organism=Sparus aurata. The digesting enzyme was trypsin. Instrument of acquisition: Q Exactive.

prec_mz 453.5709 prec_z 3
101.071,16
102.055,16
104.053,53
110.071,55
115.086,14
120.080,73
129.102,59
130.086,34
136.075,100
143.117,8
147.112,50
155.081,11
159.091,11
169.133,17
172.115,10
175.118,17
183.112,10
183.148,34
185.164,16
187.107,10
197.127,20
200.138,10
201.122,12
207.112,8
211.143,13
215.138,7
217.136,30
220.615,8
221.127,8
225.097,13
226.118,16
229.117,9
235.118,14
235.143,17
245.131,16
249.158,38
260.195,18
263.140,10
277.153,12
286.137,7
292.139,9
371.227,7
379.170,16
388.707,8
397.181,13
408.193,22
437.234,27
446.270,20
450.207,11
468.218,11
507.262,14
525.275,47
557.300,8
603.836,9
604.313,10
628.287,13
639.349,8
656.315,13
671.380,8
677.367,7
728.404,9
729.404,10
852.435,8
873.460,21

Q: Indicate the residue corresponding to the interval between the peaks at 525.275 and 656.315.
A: The residue mass of methionine (M) is 131.040, which matches the gap of 131.040.

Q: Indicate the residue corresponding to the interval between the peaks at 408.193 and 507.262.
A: They sit 99.069 apart, and that matches valine (V) (residue mass 99.068).

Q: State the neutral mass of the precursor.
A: Evaluating 3 × (m/z − 1.00728) gives 1357.691 Da.

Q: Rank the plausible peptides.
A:
1) MLYVPVMPGHSK, 0.99

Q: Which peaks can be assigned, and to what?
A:
104.053 M immonium
110.071 H immonium
129.102 y1-18
130.086 y1-17
136.075 Y immonium
147.112 y1
217.136 a2
245.131 b2
263.140 y5(2+)
292.139 internal PGH
379.170 internal PGHS
408.193 b3
507.262 b4
525.275 y5
604.313 b5
656.315 y6
852.435 y8

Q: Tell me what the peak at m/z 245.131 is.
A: The peak at m/z 245.131 is b2: the first 2 residues (ML), charge 1+.